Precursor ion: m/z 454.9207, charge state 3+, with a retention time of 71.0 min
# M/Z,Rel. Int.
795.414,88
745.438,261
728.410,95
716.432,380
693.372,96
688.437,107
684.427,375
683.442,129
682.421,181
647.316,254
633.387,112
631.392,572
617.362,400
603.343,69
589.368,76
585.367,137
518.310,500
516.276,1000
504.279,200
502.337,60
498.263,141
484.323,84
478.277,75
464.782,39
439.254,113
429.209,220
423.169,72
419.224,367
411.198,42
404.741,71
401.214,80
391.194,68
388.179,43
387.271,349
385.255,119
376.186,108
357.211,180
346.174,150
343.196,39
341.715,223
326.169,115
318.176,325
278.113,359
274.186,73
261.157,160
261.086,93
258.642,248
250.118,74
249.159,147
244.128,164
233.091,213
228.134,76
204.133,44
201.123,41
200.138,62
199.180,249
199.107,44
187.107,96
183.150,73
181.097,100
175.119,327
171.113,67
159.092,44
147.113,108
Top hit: KDIFLVMPTGGGK
ID confidence: 99%
Formula: C62H103N15O17S | Calculated mass: 1361.7377 Da | Precursor mass error: +1.9 ppm | Explained intensity: 40% | Backbone bonds with an ion: 11 of 12 | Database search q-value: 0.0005 | Order not shown by the fragments: K1-D2
Ions assigned:
y6: 516.276
b5: 617.362
b6: 716.432
y5: 419.224
y4: 318.176
y7: 647.316
y6^2: 258.642
b4: 504.279
b3: 357.211
b2: 244.128
y3: 261.157
y6-H2O: 498.263
int. DIF: 376.186
y1: 147.113
a6: 688.437
y2-NH3: 187.107
y5-H2O: 401.214
a5: 589.368
y2: 204.133

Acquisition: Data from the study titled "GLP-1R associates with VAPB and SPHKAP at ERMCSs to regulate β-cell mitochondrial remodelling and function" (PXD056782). This sample is of Rattus norvegicus origin. Conditions of this sample: material: beta cell line (insulinoma cells); extract: anti-FLAG co-immunoprecipitate, on-bead tryptic digest. Proteins were digested with trypsin. The instrument in this experiment was Q Exactive; ions were fragmented by HCD.